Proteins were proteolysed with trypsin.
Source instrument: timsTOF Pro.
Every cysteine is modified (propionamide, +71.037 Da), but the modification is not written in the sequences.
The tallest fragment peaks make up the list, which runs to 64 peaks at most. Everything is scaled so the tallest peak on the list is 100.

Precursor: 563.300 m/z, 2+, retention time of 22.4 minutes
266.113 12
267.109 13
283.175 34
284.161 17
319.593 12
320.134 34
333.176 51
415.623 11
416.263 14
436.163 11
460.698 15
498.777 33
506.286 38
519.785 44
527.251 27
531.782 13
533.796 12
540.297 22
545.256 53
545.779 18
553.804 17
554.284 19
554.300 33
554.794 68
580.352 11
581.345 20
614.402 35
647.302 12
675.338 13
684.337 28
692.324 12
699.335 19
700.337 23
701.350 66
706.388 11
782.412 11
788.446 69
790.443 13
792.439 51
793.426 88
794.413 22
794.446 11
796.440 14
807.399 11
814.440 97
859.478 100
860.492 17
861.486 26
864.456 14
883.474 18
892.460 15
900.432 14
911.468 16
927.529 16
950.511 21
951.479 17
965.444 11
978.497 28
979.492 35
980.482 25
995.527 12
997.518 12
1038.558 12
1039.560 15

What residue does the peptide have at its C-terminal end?
Arginine, written R.

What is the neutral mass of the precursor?
By the relation M = (m/z − 1.00728) × 2, M is 1124.585 Da.

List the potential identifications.
EHACVVAGLR
Probability: 99%

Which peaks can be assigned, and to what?
- y_4, 416.263
- y_6, 614.402
- y_7, 788.446
- y_8, 859.478
- y_9(2+), 498.777
- b_2, 267.109
- b_9, 951.479
- b_3-H2O, 320.134
- b_6-H2O, 692.324
- precursor-H2O(2+), 554.284

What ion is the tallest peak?
At m/z 859.478: y_8, corresponding to the last 8 residues (ACVVAGLR), charge 1+.

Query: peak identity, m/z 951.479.
You are looking at b_9 at m/z 951.479, which corresponds to the first 9 residues (EHACVVAGL), charge 1+.

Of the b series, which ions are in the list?
b2 and b9.

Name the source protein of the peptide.
Prostamide/prostaglandin F synthase (PRXL2B, Q8TBF2), residues 31 to 40.